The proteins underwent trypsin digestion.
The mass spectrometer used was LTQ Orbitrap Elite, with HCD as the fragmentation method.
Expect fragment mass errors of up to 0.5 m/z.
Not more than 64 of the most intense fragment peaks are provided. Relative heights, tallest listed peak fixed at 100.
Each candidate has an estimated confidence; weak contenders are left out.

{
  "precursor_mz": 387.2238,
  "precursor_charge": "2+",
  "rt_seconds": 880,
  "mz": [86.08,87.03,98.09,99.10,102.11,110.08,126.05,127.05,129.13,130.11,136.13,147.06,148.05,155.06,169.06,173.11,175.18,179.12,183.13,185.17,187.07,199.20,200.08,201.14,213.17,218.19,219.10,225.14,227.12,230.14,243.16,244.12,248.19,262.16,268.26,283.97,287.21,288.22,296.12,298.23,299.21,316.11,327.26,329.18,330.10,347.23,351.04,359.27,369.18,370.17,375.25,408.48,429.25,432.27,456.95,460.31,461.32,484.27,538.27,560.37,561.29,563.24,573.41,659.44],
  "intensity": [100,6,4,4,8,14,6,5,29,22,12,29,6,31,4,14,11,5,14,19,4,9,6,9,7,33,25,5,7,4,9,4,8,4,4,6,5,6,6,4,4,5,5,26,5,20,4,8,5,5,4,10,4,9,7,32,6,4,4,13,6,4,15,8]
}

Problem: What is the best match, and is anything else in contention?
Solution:
* EALLEAK, 98%

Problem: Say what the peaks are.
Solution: 86.08 = immonium L/I; 218.19 = y2; 460.31 = y4; 129.13 = y1-H2O; 147.06 = y1; 329.18 = y3-H2O; 347.23 = y3; 573.41 = y5; 173.11 = a2; 183.13 = b2-H2O; 201.14 = b2; 102.11 = a1; 296.12 = b3-H2O; 461.32 = y4 M+1; 538.27 = b5-H2O

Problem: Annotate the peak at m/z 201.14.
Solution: The peak at m/z 201.14 comes from b2, that is, the first 2 residues (EA), charge 1+.

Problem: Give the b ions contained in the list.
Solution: b2.

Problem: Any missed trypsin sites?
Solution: Zero missed sites.

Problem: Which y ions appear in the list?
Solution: y1, y2, y3, y4 and y5.